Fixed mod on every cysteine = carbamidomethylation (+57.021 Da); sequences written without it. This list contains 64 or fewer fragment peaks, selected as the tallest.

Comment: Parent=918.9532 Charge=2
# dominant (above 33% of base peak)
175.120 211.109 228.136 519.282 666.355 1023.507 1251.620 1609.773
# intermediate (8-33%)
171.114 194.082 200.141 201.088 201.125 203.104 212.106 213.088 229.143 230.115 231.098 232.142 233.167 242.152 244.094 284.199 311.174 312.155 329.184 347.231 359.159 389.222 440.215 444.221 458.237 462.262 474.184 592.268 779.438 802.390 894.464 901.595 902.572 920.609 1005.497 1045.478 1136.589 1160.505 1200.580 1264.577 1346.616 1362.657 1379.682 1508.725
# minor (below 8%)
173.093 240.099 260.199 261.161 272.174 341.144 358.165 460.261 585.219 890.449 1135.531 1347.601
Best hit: VQTEQDIEDIFGDSLK
Match probability: 99%
Modified residues: none
Molecular formula: C79H125N19O31
Calculated mass: 1835.8789 Da
Intensity explained: 68%
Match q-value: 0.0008
Residues whose order the peaks leave open: V1-Q2, L15-K16
Annotated peaks:
ion	m/z
b2	228.136
y6	666.355
y9	1023.507
y14	1609.773
y5	519.282
b2-NH3	211.109
y11	1251.620
y10	1136.589
y8	894.464
y7	779.438
b3	329.184
y12	1379.682
y3	347.231
y12-NH3	1362.657
y13	1508.725
QD internal	244.094
TE internal	231.098
b3-H2O	311.174
QT internal	230.115
TEQD internal	474.184
QTE internal	359.159
b4-H2O	440.215
TE-CO internal	203.104
IF-CO internal	233.167
SL internal	201.125
y4	462.262
TE-H2O internal	213.088
y9-H2O	1005.497
a2	200.141
QT-H2O internal	212.106
b3-NH3	312.155
IF internal	261.161
y2	260.199
DIE internal	358.165

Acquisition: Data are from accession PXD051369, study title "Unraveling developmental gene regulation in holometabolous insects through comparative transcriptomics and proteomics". The sample analysed here came from Bombyx mori. Experimental condition: material: whole animal; time: egg, freshly laid (white); stage: egg. Cleavage enzyme: trypsin. Fragment spectra were generated by HCD and measured on Orbitrap Exploris 480.